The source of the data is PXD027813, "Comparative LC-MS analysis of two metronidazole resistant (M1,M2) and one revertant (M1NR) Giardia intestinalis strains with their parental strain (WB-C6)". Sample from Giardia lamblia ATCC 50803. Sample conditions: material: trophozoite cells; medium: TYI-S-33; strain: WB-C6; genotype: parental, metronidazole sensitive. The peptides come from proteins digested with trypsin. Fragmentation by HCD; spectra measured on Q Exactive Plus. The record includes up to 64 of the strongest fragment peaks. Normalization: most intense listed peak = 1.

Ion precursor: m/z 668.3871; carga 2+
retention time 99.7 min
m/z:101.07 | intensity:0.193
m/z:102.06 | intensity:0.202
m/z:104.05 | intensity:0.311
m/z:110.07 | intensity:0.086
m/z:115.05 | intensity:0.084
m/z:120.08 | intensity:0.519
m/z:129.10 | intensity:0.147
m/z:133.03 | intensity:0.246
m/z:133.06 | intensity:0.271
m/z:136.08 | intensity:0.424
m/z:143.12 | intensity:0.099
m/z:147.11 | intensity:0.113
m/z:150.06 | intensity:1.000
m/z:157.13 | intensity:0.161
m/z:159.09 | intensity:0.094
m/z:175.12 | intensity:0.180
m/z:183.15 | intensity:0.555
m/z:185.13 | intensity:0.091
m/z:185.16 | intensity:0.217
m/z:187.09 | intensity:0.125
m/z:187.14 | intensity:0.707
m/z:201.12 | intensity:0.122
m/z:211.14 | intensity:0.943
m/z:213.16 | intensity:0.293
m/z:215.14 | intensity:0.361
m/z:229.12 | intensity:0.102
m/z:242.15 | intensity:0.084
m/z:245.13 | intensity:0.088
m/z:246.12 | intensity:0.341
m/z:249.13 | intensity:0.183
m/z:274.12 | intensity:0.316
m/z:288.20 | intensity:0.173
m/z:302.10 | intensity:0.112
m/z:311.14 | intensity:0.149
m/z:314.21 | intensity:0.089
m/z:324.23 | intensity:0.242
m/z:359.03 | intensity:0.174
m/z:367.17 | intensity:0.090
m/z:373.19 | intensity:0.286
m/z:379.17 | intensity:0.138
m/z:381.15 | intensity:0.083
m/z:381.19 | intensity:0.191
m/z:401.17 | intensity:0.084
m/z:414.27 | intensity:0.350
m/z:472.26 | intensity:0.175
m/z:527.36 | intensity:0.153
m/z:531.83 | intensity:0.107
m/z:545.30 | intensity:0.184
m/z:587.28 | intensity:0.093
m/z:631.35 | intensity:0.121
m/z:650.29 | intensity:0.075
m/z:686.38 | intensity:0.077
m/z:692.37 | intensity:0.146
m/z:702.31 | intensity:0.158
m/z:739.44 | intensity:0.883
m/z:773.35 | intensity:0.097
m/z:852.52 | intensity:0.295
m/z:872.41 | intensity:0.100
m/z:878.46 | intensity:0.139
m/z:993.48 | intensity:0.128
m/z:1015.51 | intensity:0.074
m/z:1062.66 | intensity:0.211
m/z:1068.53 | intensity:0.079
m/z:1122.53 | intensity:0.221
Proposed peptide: SWPIIPDIPGIK (confidence 99%)
Molecular formula: C65H102N14O16; Calculated mass: 1334.7598 Da; Bond coverage: 6 of 11
Assigned peaks:
m/z:101.07 | intensity:0.193 | ion:unknown
m/z:102.06 | intensity:0.202 | ion:unknown
m/z:104.05 | intensity:0.311 | ion:unknown
m/z:110.07 | intensity:0.086 | ion:unknown
m/z:115.05 | intensity:0.084 | ion:unknown
m/z:120.08 | intensity:0.519 | ion:unknown
m/z:129.10 | intensity:0.147 | ion:y1-18
m/z:133.03 | intensity:0.246 | ion:unknown
m/z:133.06 | intensity:0.271 | ion:unknown
m/z:136.08 | intensity:0.424 | ion:unknown
m/z:143.12 | intensity:0.099 | ion:unknown
m/z:147.11 | intensity:0.113 | ion:y1
m/z:150.06 | intensity:1.000 | ion:unknown
m/z:157.13 | intensity:0.161 | ion:unknown
m/z:159.09 | intensity:0.094 | ion:W immonium
m/z:175.12 | intensity:0.180 | ion:unknown
m/z:183.15 | intensity:0.555 | ion:unknown
m/z:185.13 | intensity:0.091 | ion:unknown
m/z:185.16 | intensity:0.217 | ion:unknown
m/z:187.09 | intensity:0.125 | ion:unknown
m/z:187.14 | intensity:0.707 | ion:unknown
m/z:201.12 | intensity:0.122 | ion:unknown
m/z:211.14 | intensity:0.943 | ion:unknown
m/z:213.16 | intensity:0.293 | ion:unknown
m/z:215.14 | intensity:0.361 | ion:unknown
m/z:229.12 | intensity:0.102 | ion:unknown
m/z:242.15 | intensity:0.084 | ion:unknown
m/z:245.13 | intensity:0.088 | ion:unknown
m/z:246.12 | intensity:0.341 | ion:a2
m/z:249.13 | intensity:0.183 | ion:unknown
m/z:274.12 | intensity:0.316 | ion:b2
m/z:288.20 | intensity:0.173 | ion:unknown
m/z:302.10 | intensity:0.112 | ion:unknown
m/z:311.14 | intensity:0.149 | ion:unknown
m/z:314.21 | intensity:0.089 | ion:unknown
m/z:324.23 | intensity:0.242 | ion:unknown
m/z:359.03 | intensity:0.174 | ion:unknown
m/z:367.17 | intensity:0.090 | ion:unknown
m/z:373.19 | intensity:0.286 | ion:unknown
m/z:379.17 | intensity:0.138 | ion:unknown
m/z:381.15 | intensity:0.083 | ion:unknown
m/z:381.19 | intensity:0.191 | ion:unknown
m/z:401.17 | intensity:0.084 | ion:unknown
m/z:414.27 | intensity:0.350 | ion:y4
m/z:472.26 | intensity:0.175 | ion:unknown
m/z:527.36 | intensity:0.153 | ion:y5
m/z:531.83 | intensity:0.107 | ion:y10^2
m/z:545.30 | intensity:0.184 | ion:unknown
m/z:587.28 | intensity:0.093 | ion:unknown
m/z:631.35 | intensity:0.121 | ion:unknown
m/z:650.29 | intensity:0.075 | ion:unknown
m/z:686.38 | intensity:0.077 | ion:unknown
m/z:692.37 | intensity:0.146 | ion:unknown
m/z:702.31 | intensity:0.158 | ion:unknown
m/z:739.44 | intensity:0.883 | ion:y7
m/z:773.35 | intensity:0.097 | ion:unknown
m/z:852.52 | intensity:0.295 | ion:y8
m/z:872.41 | intensity:0.100 | ion:unknown
m/z:878.46 | intensity:0.139 | ion:unknown
m/z:993.48 | intensity:0.128 | ion:unknown
m/z:1015.51 | intensity:0.074 | ion:unknown
m/z:1062.66 | intensity:0.211 | ion:y10
m/z:1068.53 | intensity:0.079 | ion:unknown
m/z:1122.53 | intensity:0.221 | ion:unknown